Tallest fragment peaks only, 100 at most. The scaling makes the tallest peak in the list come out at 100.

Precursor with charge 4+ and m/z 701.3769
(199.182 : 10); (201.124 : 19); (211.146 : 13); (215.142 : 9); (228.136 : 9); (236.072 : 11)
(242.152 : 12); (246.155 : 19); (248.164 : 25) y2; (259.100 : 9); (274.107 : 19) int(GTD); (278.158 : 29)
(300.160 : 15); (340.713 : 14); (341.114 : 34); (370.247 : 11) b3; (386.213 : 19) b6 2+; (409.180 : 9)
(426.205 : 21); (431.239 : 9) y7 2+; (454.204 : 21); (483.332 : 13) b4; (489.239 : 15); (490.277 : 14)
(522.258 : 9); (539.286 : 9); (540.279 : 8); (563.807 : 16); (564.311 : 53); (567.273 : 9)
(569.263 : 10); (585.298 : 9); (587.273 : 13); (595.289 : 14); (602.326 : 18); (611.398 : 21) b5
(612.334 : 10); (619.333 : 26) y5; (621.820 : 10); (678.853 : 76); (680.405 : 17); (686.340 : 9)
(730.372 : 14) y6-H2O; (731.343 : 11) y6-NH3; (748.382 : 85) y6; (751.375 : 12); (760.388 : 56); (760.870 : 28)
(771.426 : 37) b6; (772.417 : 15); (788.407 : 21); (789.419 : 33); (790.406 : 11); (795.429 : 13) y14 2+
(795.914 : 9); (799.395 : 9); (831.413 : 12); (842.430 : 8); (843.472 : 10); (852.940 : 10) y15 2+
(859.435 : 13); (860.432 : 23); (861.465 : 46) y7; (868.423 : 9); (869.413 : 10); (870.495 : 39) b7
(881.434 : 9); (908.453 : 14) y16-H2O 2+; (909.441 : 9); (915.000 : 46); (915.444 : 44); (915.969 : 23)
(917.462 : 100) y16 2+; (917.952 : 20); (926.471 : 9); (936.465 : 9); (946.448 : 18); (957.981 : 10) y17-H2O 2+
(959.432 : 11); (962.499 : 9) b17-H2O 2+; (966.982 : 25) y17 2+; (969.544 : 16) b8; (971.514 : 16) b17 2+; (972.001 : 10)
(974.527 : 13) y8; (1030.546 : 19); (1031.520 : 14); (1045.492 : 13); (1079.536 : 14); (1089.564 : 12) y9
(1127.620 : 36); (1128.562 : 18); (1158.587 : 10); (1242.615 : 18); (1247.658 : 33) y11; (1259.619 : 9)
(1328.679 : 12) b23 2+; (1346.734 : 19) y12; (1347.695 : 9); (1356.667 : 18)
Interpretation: KLQIQC[+57.0215]VVEDDKVGTDLLEEEITK 99%
Calculated mass: 2801.4368 Da | Precursor mass error: +14.8 ppm | Share of listed intensity explained: 35% | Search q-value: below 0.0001 | Measured neutral mass: 2801.478 Da | Order not shown by the fragments: K1-Q3, D11-K12, G14-T15, E20-I22

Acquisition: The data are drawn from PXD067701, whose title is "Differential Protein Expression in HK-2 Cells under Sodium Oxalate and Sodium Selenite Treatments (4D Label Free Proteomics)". The material is from Homo sapiens. Sample conditions: strain: HK-2; material: cells. Proteolysis was carried out with trypsin. Mass spectrometer Q Exactive, fragmentation HCD.